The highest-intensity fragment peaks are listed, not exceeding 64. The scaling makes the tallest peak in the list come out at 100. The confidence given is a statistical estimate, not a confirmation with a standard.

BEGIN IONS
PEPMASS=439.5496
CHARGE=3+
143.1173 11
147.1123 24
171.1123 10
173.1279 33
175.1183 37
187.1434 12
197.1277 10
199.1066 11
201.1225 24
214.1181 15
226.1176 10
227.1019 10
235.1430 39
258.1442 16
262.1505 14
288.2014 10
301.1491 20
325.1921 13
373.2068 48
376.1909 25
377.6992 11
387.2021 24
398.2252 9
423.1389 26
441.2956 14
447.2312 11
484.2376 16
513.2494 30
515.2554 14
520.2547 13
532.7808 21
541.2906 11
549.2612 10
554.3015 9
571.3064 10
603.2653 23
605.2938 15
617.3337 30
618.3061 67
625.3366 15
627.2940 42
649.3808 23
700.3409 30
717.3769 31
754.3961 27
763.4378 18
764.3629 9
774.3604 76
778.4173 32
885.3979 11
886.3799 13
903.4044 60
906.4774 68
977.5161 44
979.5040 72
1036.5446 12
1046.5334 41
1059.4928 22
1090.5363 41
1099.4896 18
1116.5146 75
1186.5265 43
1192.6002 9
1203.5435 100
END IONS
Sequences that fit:
1) LSGK(+27.99)EFNHNSR: 90%
Molecular formula: C55H85N19O19; Theoretical neutral mass: 1315.6269 Da; Protein match: Complement factor H-related protein 5 (CFHR5, Q9BXR6); Location: 344-354; Taxon: Homo sapiens; Observed mass: 1315.627 Da
Matched peaks: 175.1183 = y1+ | 262.1505 = y2+ | 376.1909 = y3+ | 513.2494 = y4+ | 627.2940 = y5+ | 774.3604 = y6+ | 903.4044 = y7+ | 1059.4928 = y8+ | 1116.5146 = y9+ | 1203.5435 = y10+ | 201.1225 = b2+ | 258.1442 = b3+ | 885.3979 = y7-H2O+ | 886.3799 = y7-NH3+ | 1099.4896 = y9-NH3+ | 1186.5265 = y10-NH3+ | 199.1066 = b4-NH3++ | 173.1279 = a2+ | 301.1491 = internal-SGK(+27.99)

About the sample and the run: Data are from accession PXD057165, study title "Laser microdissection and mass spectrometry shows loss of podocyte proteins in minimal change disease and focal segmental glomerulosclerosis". The biological material was derived from Homo sapiens. Experimental condition: material: kidney glomeruli (laser-microdissected, FFPE biopsy); clinical group: membranous nephropathy. For digestion, trypsin was used. Run on Q Exactive.